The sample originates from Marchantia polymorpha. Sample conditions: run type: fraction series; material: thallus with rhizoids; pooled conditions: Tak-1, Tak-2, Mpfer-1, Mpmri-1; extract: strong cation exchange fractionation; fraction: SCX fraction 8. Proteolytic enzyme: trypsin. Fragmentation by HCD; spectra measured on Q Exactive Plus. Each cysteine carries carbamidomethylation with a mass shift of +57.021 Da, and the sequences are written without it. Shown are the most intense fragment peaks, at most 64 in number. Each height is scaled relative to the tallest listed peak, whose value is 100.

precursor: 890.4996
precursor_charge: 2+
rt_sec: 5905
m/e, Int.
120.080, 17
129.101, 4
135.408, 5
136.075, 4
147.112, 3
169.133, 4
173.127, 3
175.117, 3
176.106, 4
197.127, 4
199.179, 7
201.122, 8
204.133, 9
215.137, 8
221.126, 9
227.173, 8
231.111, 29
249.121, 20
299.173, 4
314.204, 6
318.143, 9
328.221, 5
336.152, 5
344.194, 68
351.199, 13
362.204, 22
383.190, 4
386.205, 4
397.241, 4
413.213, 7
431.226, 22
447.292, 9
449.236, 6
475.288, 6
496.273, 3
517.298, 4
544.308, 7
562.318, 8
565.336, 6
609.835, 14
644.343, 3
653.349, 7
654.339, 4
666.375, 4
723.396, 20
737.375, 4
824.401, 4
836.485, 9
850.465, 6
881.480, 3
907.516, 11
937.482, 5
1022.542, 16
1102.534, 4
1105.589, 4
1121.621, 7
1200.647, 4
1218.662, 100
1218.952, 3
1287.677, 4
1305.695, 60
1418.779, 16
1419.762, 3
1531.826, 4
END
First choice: FTLLSPVDALGTTIFGK
Estimated confidence: 0.99
Next best: none close
Modifications: none; Formula: C84H134N18O24; Monoisotopic mass: 1778.9818 Da; Precursor error: +1.6 ppm; Share of listed intensity explained: 82%; Bond coverage: 13 of 16; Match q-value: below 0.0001
Interpreted peaks: 120.080 (imm F), 129.101 (y1-H2O), 147.112 (y1), 169.133 (int. PV-CO), 173.127 (int. LS-CO), 197.127 (int. PV), 199.179 (int. LL-CO), 201.122 (int. LS), 204.133 (y2), 215.137 (int. TL), 221.126 (a2), 227.173 (int. LL), 231.111 (b2-H2O), 249.121 (b2), 314.204 (int. LLS), 328.221 (int. TLL), 344.194 (b3-H2O), 351.199 (y3), 362.204 (b3), 383.190 (int. PVDA), 397.241 (int. LSPV), 447.292 (a4), 475.288 (b4), 496.273 (int. PVDAL), 544.308 (b5-H2O), 562.318 (b5), 609.835 (y12^2+), 644.343 (y13-H2O^2+), 653.349 (y13^2+), 666.375 (y6), 723.396 (y7), 836.485 (y8), 881.480 (p-H2O^2+), 907.516 (y9), 1022.542 (y10), 1121.621 (y11), 1200.647 (y12-H2O), 1218.662 (y12), 1287.677 (y13-H2O), 1305.695 (y13), 1418.779 (y14)